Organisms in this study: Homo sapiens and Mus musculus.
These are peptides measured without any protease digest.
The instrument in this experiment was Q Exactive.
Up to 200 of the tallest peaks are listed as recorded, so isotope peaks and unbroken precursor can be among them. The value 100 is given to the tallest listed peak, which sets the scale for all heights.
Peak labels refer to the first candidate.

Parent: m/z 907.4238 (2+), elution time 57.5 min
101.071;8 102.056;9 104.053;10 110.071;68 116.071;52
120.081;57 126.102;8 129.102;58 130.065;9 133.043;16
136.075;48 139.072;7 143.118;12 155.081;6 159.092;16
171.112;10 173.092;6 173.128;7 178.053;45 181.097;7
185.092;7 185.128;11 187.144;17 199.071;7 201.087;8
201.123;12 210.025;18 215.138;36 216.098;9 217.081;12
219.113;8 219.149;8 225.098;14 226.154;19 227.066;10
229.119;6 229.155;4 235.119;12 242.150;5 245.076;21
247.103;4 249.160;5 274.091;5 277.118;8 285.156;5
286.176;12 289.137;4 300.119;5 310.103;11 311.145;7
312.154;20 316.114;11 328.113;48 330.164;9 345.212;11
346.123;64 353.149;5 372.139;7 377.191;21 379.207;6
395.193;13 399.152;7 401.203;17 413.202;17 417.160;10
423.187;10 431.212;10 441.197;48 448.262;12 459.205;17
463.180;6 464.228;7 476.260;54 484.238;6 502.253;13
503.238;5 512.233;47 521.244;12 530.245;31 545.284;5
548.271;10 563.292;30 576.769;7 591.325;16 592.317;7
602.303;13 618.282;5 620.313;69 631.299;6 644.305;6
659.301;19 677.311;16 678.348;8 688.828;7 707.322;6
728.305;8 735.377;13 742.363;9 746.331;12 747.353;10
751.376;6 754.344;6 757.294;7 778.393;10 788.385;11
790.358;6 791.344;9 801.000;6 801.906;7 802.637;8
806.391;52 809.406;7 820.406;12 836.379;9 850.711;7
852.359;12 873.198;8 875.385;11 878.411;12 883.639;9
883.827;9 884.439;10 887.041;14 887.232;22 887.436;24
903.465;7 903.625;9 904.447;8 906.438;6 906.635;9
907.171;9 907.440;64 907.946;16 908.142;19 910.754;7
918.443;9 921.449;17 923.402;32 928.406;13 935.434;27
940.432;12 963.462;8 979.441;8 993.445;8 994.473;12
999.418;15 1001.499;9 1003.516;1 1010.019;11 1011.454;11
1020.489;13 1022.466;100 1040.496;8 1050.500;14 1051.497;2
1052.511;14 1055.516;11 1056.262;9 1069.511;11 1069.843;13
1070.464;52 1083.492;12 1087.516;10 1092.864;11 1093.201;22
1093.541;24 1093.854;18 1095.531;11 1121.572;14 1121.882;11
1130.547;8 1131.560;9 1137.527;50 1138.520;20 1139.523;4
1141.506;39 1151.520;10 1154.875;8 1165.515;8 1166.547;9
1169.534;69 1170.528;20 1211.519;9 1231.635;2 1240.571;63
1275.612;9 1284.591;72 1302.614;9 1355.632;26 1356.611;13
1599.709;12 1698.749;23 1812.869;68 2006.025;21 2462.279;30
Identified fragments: 116.071 = y1 +P, 215.138 = y2 +V, 286.176 = y3 +A, 591.325 = y6 +PHA, 678.348 = y7 +S, 735.377 = y8 +G, 921.449 = y9 +W, 1050.500 = y10 +E, 1137.527 = y11 +S, 1284.591 = y12 +F, 1355.632 = y13 +A, 245.076 = b2 +ED, 346.123 = b3 +T, 459.205 = b4 +L, 530.245 = b5 +A, 677.311 = b6 +F, 1599.709 = b15, 1698.749 = b16 +V, 227.066 = b2-18, 328.113 = b3-18, 441.197 = b4-18, 512.233 = b5-18, 659.301 = b6-18, 746.331 = b7-18, 875.385 = b8-18, 791.344 = b15-18^2+, 102.056 = a1, 217.081 = a2, 431.212 = a4, 242.150 = internal AAV, 312.154 = internal DTL-18, 330.164 = internal DTL, 377.191 = internal PHAA, 379.207 = internal HAAV, 401.203 = internal DTLA, 476.260 = internal PHAAV, 110.071 = imm. H, 120.081 = imm. F, 159.092 = imm. W, 1051.497 = y10 M+1
Top candidate: EDTLAFSEWGSPHAAVP 99%
Modified residues: none
Calculated monoisotopic mass: 1812.8319 Da
Intensity explained: 31%
Bonds covered: 13 of 16
Source protein: Pancreatic polypeptide prohormone (PPY, P01298)
Species: Homo sapiens
Precursor neutral mass: 1812.833 Da